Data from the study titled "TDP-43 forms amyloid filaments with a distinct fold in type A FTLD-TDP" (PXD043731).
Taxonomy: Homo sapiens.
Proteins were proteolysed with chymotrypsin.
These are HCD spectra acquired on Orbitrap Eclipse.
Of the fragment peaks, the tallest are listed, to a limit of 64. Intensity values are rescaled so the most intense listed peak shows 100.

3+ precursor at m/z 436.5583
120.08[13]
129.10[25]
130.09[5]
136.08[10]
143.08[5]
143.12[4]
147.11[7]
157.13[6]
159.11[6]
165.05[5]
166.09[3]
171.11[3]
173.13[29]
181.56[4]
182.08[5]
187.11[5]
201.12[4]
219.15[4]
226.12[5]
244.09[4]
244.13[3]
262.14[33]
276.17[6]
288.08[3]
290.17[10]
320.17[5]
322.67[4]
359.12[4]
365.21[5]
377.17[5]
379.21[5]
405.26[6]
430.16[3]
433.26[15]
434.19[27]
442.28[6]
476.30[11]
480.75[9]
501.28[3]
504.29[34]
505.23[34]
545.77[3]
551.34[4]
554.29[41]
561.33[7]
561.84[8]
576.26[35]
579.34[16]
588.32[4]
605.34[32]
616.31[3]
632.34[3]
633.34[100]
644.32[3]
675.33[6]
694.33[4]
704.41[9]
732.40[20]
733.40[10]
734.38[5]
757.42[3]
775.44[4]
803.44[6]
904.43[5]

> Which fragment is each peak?
y1-H2O at 129.10 | y1-NH3 at 130.09 | imm(Y) at 136.08 | internal-AA at 143.08 | internal-VA-CO at 143.12 | y1 at 147.11 | internal-VA at 171.11 | internal-AGD at 244.09 | y2-H2O at 244.13 | y2 at 262.14 | internal-GDD at 288.08 | b2 at 320.17 | internal-AGDD at 359.12 | y3 at 377.17 | a3 at 405.26 | b3 at 433.26 | y4 at 434.19 | a4 at 476.30 | b4 at 504.29 | y5 at 505.23 | y6 at 576.26 | a5 at 605.34 | b5-NH3 at 616.31 | b5 at 633.34 | y7 at 675.33 | a6 at 704.41 | b6 at 732.40 | a7 at 775.44 | b7 at 803.44

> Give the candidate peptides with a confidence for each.
RYLAEVAAGDDK
Chance of being right: 0.99

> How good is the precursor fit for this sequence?
Calculation gives m/z 436.5579, hence an error of +1.0 ppm.

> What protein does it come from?
14-3-3 protein zeta/delta (YWHAZ, P63104), residues 127 to 138.